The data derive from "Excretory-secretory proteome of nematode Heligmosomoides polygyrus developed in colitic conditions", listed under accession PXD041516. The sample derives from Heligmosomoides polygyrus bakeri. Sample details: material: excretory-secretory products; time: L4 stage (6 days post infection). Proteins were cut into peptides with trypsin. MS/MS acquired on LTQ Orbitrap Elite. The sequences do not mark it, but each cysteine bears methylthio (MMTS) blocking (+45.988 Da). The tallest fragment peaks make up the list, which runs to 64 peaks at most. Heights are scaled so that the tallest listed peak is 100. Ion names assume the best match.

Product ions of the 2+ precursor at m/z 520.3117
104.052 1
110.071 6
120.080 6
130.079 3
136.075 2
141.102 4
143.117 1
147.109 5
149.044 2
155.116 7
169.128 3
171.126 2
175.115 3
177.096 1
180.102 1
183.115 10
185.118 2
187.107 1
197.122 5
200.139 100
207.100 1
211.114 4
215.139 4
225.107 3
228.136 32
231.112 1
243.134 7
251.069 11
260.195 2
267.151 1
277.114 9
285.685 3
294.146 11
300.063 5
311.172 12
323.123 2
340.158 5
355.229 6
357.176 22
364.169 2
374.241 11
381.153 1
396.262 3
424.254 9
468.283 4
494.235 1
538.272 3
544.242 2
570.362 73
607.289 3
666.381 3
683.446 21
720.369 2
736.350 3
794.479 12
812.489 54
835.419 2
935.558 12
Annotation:
200.14 → a2
215.14 → internal IE-28
228.14 → b2
243.13 → internal IE
260.20 → y2
285.69 → y5(2+)
311.17 → internal PVN
357.18 → b3
374.24 → y3
424.25 → internal IPVN
570.36 → y5
666.38 → b6
683.45 → y6
794.48 → y7-18
812.49 → y7
Matches: {"NIEIPVNLK": "probable"}
Mass error: +1.4 ppm
Intensity explained: 69%
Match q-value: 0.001
Taxon: Heligmosomoides polygyrus